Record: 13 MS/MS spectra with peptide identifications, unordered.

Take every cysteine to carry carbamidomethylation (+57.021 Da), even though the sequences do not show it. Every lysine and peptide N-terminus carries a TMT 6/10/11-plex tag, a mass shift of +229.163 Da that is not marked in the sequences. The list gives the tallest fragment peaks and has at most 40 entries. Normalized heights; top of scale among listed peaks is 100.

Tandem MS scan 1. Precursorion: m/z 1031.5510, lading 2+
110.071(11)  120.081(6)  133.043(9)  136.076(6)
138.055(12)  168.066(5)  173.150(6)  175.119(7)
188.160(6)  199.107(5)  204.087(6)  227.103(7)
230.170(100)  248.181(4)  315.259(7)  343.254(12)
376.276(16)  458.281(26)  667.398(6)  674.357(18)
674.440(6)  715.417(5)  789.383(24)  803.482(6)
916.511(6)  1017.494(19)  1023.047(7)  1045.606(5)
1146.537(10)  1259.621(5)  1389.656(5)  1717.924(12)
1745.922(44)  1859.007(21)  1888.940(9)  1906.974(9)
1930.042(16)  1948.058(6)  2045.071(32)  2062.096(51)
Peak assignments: y4 = 674.440, y5 +E = 803.482, y7 +EI = 1045.606, b1 +L = 343.254, b2 +D = 458.281, b4 +TD = 674.357, b5 +D = 789.383, b7 +LD = 1017.494, b8 +E = 1146.537, b9 +I = 1259.621, b11 +EK = 1745.922, b12 +I = 1859.007, b13 +A = 1930.042, a1 = 315.259, a11 = 1717.924, parent-NH3^2+ = 1023.047, parent = 2062.096, tag ion = 230.170
Possible identities:
1. LDTDDLDEIEKIAN (99%)
Mods: only the fixed ones; Precursor mass error: -0.4 ppm; Intensity explained: 68%; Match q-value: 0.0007

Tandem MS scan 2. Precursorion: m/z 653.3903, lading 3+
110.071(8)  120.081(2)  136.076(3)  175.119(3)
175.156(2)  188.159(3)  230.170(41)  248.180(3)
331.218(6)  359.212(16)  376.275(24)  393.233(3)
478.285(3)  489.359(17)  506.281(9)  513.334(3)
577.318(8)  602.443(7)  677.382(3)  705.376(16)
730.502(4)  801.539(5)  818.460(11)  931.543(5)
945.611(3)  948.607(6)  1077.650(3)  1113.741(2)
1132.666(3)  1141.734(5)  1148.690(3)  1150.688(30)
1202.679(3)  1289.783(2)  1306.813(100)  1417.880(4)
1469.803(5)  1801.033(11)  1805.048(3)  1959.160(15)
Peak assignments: y1 +K = 376.275, y2 +L = 489.359, b1 +Y = 393.233, b8 = 1469.803, immonium F = 120.081, immonium Y = 136.076, tag ion = 230.170
Possible identities:
1. YLEKQFSDLK (90%)
Mods: only the fixed ones; Precursor mass error: -0.1 ppm; Intensity explained: 23%; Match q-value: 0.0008; From protein: Phosphopentomutase (PGM2, Q96G03)

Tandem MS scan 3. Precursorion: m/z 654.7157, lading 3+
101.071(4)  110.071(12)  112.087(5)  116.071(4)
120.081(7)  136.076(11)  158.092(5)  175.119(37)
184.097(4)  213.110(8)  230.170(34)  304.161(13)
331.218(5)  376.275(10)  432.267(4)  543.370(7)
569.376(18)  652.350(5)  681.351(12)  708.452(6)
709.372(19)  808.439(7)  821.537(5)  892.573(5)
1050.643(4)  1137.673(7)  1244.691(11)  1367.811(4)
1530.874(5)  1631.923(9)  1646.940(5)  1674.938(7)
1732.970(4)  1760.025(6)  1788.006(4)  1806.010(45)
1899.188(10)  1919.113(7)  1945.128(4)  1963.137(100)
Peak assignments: y1 +R = 175.119, y5 = 569.376, y14 = 1367.811, y15 +Y = 1530.874, y16 +T = 1631.923, b1 +T = 331.218, b2 +T = 432.267, b4 +YG = 652.350, b5 +G = 709.372, b6 +V = 808.439, b15 = 1674.938, b16 +L = 1788.006, y1-NH3 = 158.092, y6-NH3 = 708.452, y7-NH3 = 821.537, y8-NH3 = 892.573, y10-NH3 = 1050.643, y11-NH3 = 1137.673, a15 = 1646.940, a16 = 1760.025, immonium R-NH3 = 112.087, immonium Y = 136.076, tag ion = 230.170
Possible identities:
1. TTYGGVSGTAIRPIALR (99%)
Mods: only the fixed ones; Precursor mass error: -0.4 ppm; Intensity explained: 45%; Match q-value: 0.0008; From protein: Dihydropyrimidine dehydrogenase [NADP(+)] (DPYD, Q12882)

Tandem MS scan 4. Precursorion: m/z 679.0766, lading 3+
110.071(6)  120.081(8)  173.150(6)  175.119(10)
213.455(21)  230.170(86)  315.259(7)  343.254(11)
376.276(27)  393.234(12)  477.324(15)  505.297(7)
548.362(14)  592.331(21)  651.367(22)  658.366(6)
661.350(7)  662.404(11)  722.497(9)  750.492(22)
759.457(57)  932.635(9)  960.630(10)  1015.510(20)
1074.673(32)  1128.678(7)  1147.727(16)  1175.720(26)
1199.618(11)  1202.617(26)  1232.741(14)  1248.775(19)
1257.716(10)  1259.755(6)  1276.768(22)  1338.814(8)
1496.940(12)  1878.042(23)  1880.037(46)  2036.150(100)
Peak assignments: y1 +K = 376.276, y2 +T = 477.324, y3 +A = 548.362, y4 +N = 662.404, y5 +P = 759.457, b1 +Y = 393.234, b2 +K = 750.492, b4 +PL = 960.630, b5 +N = 1074.673, b6 +T = 1175.720, b7 +T = 1276.768, a2 = 722.497, a4 = 932.635, a6 = 1147.727, a7 = 1248.775, tag ion = 230.170
Possible identities:
1. YKPLNTTPNATK (99%)
Mods: only the fixed ones; Precursor mass error: -0.1 ppm; Intensity explained: 48%; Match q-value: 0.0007; From protein: Serine/threonine-protein phosphatase 1 regulatory subunit 10 (PPP1R10, Q96QC0)

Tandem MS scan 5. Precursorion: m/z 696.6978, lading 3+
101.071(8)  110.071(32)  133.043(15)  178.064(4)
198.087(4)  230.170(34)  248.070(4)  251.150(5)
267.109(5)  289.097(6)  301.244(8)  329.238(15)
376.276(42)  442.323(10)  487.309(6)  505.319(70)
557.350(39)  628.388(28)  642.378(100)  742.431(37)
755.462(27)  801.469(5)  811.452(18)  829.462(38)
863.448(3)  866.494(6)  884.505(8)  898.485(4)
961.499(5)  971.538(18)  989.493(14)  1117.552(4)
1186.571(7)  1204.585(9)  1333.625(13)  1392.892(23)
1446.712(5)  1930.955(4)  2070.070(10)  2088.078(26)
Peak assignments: y1 +K = 376.276, y2 +E = 505.319, y3 +H = 642.378, y4 +L = 755.462, y5 +E = 884.505, y6 +S = 971.538, b1 +V = 329.238, b2 +L = 442.323, b3 +D = 557.350, b4 +A = 628.388, b5 +N = 742.431, b6 +S = 829.462, b7 +C = 989.493, b8 +Q = 1117.552, b9 +S = 1204.585, b10 +E = 1333.625, b11 +L = 1446.712, y2-H2O = 487.309, y5-H2O = 866.494, b6-H2O = 811.452, b9-H2O = 1186.571, a1 = 301.244, a6 = 801.469, a7 = 961.499, parent = 2088.078, internal SC = 248.070, internal LH = 251.150, internal HE = 267.109, internal CQ = 289.097, immonium Q = 101.071, immonium H = 110.071, immonium C(cam) = 133.043, tag ion = 230.170
Possible identities:
1. VLDANSCQSELHEK (99%)
Mods: only the fixed ones; Precursor mass error: -0.3 ppm; Intensity explained: 93%; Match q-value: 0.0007; From protein: Serine/threonine-protein kinase MARK2 (MARK2, Q7KZI7)

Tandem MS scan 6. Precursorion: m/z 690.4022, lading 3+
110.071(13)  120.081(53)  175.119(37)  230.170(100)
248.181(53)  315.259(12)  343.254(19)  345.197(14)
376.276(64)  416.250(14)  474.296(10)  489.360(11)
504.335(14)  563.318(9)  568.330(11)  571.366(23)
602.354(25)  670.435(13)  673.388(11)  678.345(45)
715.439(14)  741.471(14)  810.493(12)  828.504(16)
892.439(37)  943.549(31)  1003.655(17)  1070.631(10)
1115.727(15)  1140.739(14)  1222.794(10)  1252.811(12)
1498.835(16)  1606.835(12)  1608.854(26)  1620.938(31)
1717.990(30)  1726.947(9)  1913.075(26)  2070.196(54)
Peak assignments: y1 +R = 175.119, y13 = 1498.835, y15 +LD = 1726.947, b1 +I = 343.254, b3 +LD = 571.366, b4 +V = 670.435, b5 +A = 741.471, b6 +S = 828.504, b8 +LE = 1070.631, b6-H2O = 810.493, a1 = 315.259, tag ion = 230.170
Possible identities:
1. ILDVASLEVLNEVNRR (90%)
Mods: only the fixed ones; Precursor mass error: +0.2 ppm; Intensity explained: 29%; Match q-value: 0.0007; From protein: Stalled ribosome sensor GCN1 (GCN1, Q92616)

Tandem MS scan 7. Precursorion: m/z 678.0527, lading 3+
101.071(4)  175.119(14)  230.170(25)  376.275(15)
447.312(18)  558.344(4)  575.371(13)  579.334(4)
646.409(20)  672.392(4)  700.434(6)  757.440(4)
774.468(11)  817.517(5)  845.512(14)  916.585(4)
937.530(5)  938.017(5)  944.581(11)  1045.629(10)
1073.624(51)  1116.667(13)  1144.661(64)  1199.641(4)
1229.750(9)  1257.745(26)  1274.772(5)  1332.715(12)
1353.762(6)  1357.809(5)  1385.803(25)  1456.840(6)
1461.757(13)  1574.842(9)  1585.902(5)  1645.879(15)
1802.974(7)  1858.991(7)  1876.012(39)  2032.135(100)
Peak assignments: y1 +R = 175.119, y6 = 700.434, b8 = 1332.715, b9 +E = 1461.757, b10 +L = 1574.842, b11 +A = 1645.879, parent = 2032.135, immonium Q = 101.071, tag ion = 230.170
Possible identities:
1. SEAQKQSDELALVR (90%)
Mods: only the fixed ones; Precursor mass error: -0.2 ppm; Intensity explained: 32%; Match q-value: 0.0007; From protein: Ribosome-binding protein 1 (RRBP1, Q9P2E9)

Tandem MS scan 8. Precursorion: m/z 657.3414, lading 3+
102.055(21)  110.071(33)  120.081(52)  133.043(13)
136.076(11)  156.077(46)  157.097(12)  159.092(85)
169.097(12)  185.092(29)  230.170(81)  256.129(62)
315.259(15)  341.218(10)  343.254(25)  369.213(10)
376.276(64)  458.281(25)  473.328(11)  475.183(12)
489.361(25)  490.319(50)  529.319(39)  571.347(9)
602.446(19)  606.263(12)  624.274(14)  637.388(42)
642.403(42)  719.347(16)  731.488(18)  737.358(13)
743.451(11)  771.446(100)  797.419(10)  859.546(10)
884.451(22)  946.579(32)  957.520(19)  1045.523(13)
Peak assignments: y1 +K = 376.276, y2 +N = 490.319, y3 +F = 637.388, y4 +C = 797.419, y5 +S = 884.451, b1 +L = 343.254, b2 +D = 458.281, b3 +A = 529.319, b4 +L = 642.403, b5 +E = 771.446, b6 +W = 957.520, a1 = 315.259, a5 = 743.451, immonium E = 102.055, immonium F = 120.081, immonium C(cam) = 133.043, immonium W = 159.092, tag ion = 230.170
Possible identities:
1. LDALEWESCFNK (99%)
Mods: only the fixed ones; Precursor mass error: +0.1 ppm; Intensity explained: 62%; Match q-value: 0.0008; From protein: Golgi-specific brefeldin A-resistance guanine nucleotide exchange factor 1 (GBF1, Q92538)

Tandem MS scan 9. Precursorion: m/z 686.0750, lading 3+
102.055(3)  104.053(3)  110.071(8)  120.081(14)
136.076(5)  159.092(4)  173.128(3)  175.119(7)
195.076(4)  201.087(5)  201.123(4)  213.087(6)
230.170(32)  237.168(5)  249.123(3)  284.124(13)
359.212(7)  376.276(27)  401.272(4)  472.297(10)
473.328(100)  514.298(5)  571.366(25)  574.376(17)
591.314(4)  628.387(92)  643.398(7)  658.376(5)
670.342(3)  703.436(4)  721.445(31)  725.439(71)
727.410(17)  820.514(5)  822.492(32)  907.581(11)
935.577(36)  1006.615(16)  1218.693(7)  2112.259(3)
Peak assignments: y1 +K = 376.276, y2 +P = 473.328, y2^2+ = 237.168, y3 +T = 574.376, y4 +F = 721.445, y5 +V = 820.514, b1 +E = 359.212, b2 +L = 472.297, b3 +V = 571.366, b4 +G = 628.387, b5 +P = 725.439, b6 +P = 822.492, b7 +L = 935.577, b8 +A = 1006.615, y4-H2O = 703.436, b10-H2O = 1218.693, a7 = 907.581, internal TV-CO = 173.128, internal AE = 201.087, internal TV = 201.123, internal FT = 249.123, immonium E = 102.055, immonium F = 120.081, tag ion = 230.170
Possible identities:
1. ELVGPPLAETVFTPK (99%)
Mods: only the fixed ones; Precursor mass error: +0.5 ppm; Intensity explained: 85%; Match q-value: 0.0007; From protein: E3 SUMO-protein ligase RanBP2 (RANBP2, P49792)

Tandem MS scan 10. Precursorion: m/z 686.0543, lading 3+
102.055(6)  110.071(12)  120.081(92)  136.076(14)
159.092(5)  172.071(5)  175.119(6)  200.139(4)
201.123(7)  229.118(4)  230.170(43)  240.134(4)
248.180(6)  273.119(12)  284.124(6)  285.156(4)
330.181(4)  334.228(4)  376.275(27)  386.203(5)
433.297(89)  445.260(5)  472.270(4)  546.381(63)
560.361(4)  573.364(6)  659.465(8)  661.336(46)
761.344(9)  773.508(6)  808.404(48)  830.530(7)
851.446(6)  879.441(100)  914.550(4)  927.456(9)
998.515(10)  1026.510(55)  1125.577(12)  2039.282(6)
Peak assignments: y1 +K = 376.275, y2 +G = 433.297, y3 +I = 546.381, y4 +L = 659.465, y5 +N = 773.508, y6 +G = 830.530, b2 +SQ = 445.260, b4 +TD = 661.336, b5 +F = 808.404, b6 +A = 879.441, b7 +F = 1026.510, b8 +V = 1125.577, y7-NH3 = 914.550, a6 = 851.446, a7 = 998.515, internal GN = 172.071, internal VT = 201.123, internal TGN = 273.119, internal GNL = 285.156, internal TGNL = 386.203, immonium F = 120.081, tag ion = 230.170
Possible identities:
1. SQTDFAFVTGNLIGK (99%)
Mods: only the fixed ones; Precursor mass error: +0.2 ppm; Intensity explained: 85%; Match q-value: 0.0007; From protein: Platelet-activating factor acetylhydrolase 2, cytoplasmic (PAFAH2, Q99487)

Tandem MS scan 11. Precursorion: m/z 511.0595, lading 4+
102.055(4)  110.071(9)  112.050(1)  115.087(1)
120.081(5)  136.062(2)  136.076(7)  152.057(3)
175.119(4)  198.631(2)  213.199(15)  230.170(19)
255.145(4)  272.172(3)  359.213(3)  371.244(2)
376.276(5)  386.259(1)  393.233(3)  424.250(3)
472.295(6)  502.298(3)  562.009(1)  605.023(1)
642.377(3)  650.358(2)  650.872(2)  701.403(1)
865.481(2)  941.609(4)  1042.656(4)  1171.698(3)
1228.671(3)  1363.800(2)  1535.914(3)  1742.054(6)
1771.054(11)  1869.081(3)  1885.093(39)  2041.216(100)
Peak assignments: y1 +R = 175.119, y2 +P = 272.172, y7 = 941.609, y8 +T = 1042.656, y9 +E = 1171.698, y10^2+ +E = 650.872, b1 +E = 359.213, b2 +L = 472.295, b4^2+ +LR = 371.244, b9 = 1228.671, b10^2+ +A = 650.358, y2-NH3 = 255.145, parent = 2041.216, immonium E = 102.055, tag ion = 230.170
Possible identities:
1. ELLREETGAALKPR (90%)
Mods: only the fixed ones; Precursor mass error: -0.4 ppm; Intensity explained: 55%; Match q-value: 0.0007; From protein: Collagen alpha-1(XVIII) chain (COL18A1, P39060)

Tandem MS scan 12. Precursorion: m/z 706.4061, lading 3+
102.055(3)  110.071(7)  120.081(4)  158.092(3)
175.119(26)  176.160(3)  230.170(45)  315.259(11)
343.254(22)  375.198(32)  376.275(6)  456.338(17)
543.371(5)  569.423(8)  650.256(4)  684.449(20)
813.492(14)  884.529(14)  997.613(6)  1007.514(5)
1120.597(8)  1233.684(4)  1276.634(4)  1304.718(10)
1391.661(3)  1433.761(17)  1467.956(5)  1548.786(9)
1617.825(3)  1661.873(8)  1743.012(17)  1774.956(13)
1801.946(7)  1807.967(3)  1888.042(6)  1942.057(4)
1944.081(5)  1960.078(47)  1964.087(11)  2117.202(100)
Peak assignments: y1 +R = 175.119, y3 +AE = 375.198, y5 +CD = 650.256, y6 +K = 1007.514, y7 +L = 1120.597, y8 +I = 1233.684, y9 +A = 1304.718, y10 +E = 1433.761, y11 +D = 1548.786, y12 +I = 1661.873, y13 +L = 1774.956, b1 +L = 343.254, b2 +L = 456.338, b3 +I = 569.423, b4 +D = 684.449, b5 +E = 813.492, b6 +A = 884.529, b7 +I = 997.613, b9 +LK = 1467.956, b11 +CD = 1743.012, y1-NH3 = 158.092, a1 = 315.259, parent = 2117.202, immonium E = 102.055, tag ion = 230.170
Possible identities:
1. LLIDEAILKCDAER (99%)
Mods: only the fixed ones; Precursor mass error: -0.1 ppm; Intensity explained: 78%; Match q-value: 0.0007; From protein: Serine--tRNA ligase, cytoplasmic (SARS1, P49591)

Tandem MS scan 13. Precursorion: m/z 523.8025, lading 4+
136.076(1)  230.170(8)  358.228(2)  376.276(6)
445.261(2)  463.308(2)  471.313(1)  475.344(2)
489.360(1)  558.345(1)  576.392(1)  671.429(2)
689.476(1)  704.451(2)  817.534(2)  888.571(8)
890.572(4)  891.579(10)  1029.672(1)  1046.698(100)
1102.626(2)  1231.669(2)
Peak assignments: y1 +K = 376.276, y2 +V = 475.344, b2 +AG = 358.228, b7 = 1102.626, b8 +E = 1231.669, tag ion = 230.170
Possible identities:
1. AGNASKDEIDSAVK (90%)
Mods: only the fixed ones; Precursor mass error: +1.4 ppm; Intensity explained: 14%; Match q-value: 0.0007; From protein: Tryptophan--tRNA ligase, cytoplasmic (WARS1, P23381)

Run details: The sample was obtained from Homo sapiens. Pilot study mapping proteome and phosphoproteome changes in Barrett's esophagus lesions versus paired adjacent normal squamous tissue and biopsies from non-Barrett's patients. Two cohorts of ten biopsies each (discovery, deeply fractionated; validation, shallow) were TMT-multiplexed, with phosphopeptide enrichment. Proteolysis was carried out with trypsin. Source instrument: Q Exactive HF-X. Where isotope peaks gave a fragment's charge, it was converted to its singly charged m/z.